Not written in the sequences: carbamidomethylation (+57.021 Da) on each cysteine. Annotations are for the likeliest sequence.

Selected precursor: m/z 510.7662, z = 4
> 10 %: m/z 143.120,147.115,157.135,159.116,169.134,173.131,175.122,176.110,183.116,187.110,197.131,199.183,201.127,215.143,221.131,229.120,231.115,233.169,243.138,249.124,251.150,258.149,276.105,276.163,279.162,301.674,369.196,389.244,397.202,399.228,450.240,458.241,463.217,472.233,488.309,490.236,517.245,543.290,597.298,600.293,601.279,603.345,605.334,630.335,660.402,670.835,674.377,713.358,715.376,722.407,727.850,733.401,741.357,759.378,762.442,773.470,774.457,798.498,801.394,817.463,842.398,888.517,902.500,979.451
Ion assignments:
m/z 175.122: y1 +R
m/z 463.217: y3 +CQ
m/z 713.358: y5 +IH
m/z 842.398: y6 +E
m/z 979.451: y7 +H
m/z 490.236: y7++
m/z 597.298: y9++ +TI
m/z 670.835: y10++ +F
m/z 727.850: y11++ +N
m/z 801.394: y12++ +F
m/z 243.138: b2 +EI
m/z 215.143: a2
Best candidate: EIPVFNFTIHEIHCQR (0.99)
Mods: only the fixed ones; Theoretical neutral mass: 2039.0047 Da; Mass error: +15.2 ppm; Backbone bonds with an ion: 10 of 15; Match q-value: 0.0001; From protein: TRAF-type zinc finger domain-containing protein 1 (TRAFD1, O14545); Species: Homo sapiens; Observed mass: 2039.036 Da; Order not shown by the fragments: E1-I2, P3-V4, T8-I9, I12-H13, C14-Q15

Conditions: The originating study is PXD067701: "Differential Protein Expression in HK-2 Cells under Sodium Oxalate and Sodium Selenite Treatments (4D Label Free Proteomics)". Taxon: Homo sapiens. The sample: strain: HK-2; material: cells. Digestion protease: trypsin. Peptides were fragmented with HCD and the spectra were recorded on Q Exactive.